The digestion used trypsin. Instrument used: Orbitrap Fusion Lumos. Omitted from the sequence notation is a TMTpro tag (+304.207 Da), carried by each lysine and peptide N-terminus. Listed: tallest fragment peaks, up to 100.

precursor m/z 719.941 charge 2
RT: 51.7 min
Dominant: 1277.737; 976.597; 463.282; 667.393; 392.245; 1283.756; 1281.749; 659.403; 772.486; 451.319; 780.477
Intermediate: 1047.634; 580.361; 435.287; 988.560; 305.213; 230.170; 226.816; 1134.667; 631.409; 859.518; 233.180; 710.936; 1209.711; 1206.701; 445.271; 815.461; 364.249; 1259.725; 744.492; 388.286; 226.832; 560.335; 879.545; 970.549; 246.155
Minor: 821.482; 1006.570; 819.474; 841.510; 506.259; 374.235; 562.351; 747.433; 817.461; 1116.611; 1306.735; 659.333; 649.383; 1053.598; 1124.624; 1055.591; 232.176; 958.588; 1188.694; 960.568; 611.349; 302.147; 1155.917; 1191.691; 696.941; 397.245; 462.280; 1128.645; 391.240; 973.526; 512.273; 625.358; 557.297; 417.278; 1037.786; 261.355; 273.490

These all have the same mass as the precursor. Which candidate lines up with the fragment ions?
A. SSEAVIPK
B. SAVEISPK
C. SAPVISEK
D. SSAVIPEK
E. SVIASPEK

C
Ion matches (b and y): 4 for A, 7 for B, 14 for C, 7 for D and 6 for E.

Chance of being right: 0.99
Matched peaks:
305.21  intact tag
364.25  a1
392.25  b1
397.25  PVIS internal
435.29  a2
445.27  b2-H2O
451.32  y1
463.28  b2
560.34  b3
562.35  y2-H2O
580.36  y2
631.41  a4
649.38  y3-H2O
659.40  b4
667.39  y3
710.94  p-H2O(2+)
744.49  a5
772.49  b5
780.48  y4
841.51  b6-H2O
859.52  b6
879.55  y5
958.59  y6-H2O
960.57  a7
970.55  b7-H2O
976.60  y6
988.56  b7
1047.63  y7